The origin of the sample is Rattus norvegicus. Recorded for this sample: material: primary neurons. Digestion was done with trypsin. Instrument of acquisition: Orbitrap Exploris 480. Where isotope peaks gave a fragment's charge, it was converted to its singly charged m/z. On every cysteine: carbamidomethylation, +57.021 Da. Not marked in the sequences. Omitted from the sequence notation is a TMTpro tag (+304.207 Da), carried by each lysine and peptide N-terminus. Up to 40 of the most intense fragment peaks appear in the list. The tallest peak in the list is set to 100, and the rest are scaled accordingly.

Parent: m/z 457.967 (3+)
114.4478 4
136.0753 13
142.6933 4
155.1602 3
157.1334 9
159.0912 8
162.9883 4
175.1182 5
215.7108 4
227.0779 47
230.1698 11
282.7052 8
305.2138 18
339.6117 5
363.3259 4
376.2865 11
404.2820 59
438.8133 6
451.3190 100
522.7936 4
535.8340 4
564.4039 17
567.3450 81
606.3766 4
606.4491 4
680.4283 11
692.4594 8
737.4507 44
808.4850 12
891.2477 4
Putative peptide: VYLGALK
Probability correct: 99%
Competing matches: none found
Mods: only the fixed ones; Molecular formula: C53[13C]14H112N10[15N]4O15; Backbone bonds with an ion: 6 of 6; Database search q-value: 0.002; Taxon: Rattus norvegicus
Annotation:
114.4478 4 n/a
136.0753 13 immonium Y
142.6933 4 n/a
155.1602 3 n/a
157.1334 9 n/a
159.0912 8 n/a
162.9883 4 n/a
175.1182 5 n/a
215.7108 4 n/a
227.0779 47 n/a
230.1698 11 n/a
282.7052 8 y2++
305.2138 18 tag ion
339.6117 5 n/a
363.3259 4 n/a
376.2865 11 a1
404.2820 59 b1
438.8133 6 n/a
451.3190 100 y1
522.7936 4 n/a
535.8340 4 n/a
564.4039 17 y2
567.3450 81 b2
606.3766 4 n/a
606.4491 4 n/a
680.4283 11 b3
692.4594 8 y4
737.4507 44 b4
808.4850 12 b5
891.2477 4 n/a